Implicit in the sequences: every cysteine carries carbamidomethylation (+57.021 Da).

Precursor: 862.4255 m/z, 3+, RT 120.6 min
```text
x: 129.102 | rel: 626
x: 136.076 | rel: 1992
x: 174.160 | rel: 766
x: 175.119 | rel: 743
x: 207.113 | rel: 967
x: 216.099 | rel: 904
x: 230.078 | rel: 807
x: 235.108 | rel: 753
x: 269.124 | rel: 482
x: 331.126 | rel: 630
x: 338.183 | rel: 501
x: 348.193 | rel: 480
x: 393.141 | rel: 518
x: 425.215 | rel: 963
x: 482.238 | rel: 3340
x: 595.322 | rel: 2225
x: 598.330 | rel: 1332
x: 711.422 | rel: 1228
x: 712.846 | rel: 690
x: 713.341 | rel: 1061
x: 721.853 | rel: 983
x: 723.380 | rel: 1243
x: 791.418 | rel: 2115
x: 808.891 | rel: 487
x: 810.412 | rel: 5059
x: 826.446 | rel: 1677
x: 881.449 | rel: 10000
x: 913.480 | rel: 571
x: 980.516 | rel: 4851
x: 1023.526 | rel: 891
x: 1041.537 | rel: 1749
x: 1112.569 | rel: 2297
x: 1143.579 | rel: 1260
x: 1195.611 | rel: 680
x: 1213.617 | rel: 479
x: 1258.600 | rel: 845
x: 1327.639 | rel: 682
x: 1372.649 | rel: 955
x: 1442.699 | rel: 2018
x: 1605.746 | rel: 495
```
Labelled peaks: 175.12 = y1; 338.18 = y2; 425.22 = y3; 482.24 = y4; 595.32 = y5; 723.38 = y6; 810.41 = y7; 881.45 = y8; 980.52 = y9; 1143.58 = y10; 1258.60 = y11; 1372.65 = y12; 235.11 = b2; 348.19 = b3; 598.33 = b5; 711.42 = b6; 826.45 = b7; 913.48 = b8; 1041.54 = b9; 1112.57 = b10; 1213.62 = b11; 1442.70 = b13; 721.85 = b13^2; 1605.75 = b14; 1023.53 = b9-H2O; 1195.61 = b11-H2O; 712.85 = b13-H2O^2; 713.34 = b13-NH3^2; 207.11 = a2; 216.10 = int. SQ; 230.08 = int. ND; 331.13 = int. DSQ; 393.14 = int. NDY; 136.08 = Y immonium
Candidate: AYLLHIDSQATNDYVASQIGSYR, 0.99
Chemical formula: C114H173N31O38
Monoisotopic mass: 2584.2558 Da
Mass error: -0.4 ppm
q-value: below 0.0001
Taxon: Caenorhabditis elegans

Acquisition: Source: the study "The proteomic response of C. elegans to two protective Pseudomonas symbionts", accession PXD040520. Sample: Caenorhabditis elegans. Enzyme used for proteolysis: trypsin. Spectra from Orbitrap Fusion Lumos, fragmentation method HCD.